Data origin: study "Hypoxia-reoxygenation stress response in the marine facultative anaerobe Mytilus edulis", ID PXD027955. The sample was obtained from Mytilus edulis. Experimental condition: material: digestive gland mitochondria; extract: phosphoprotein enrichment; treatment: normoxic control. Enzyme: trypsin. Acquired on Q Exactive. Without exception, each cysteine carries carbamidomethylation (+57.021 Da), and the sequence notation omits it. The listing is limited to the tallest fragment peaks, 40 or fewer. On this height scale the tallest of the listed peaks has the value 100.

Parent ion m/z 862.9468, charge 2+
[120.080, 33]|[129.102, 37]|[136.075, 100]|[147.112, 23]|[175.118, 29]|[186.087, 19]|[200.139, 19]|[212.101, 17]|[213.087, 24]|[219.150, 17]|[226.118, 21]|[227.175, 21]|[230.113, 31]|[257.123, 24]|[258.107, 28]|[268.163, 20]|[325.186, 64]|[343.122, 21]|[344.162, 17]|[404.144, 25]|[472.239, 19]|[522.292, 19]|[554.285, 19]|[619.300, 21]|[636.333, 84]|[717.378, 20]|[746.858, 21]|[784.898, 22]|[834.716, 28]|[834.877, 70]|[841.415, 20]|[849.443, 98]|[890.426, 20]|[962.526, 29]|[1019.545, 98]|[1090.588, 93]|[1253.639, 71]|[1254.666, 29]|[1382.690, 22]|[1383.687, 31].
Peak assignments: 136.075 (imm Y); 849.443 (y8); 1019.545 (y10); 1090.588 (y11); 1253.639 (y12); 325.186 (b3-H2O); 129.102 (y1-H2O); 120.080 (imm F); 230.113 (internal TQ); 1383.687 (y13+i); 962.526 (y9); 258.107 (internal QE); 147.112 (y1); 1382.690 (y13); 472.239 (b4); 522.292 (y4); 212.101 (internal TQ-H2O)
Leading candidate: LTQEYAGLGGNVEFVK (almost certain)
PTMs: none | Monoisotopic mass: 1723.8781 Da | Precursor error: +0.5 ppm | Matched intensity: 57% | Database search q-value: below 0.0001 | Source protein: SAM50 (MEDL_36870, A0A8S3STP7) | Protein positions: 280-295 | Protein's organism: Mytilus edulis | Measured neutral mass: 1723.879 Da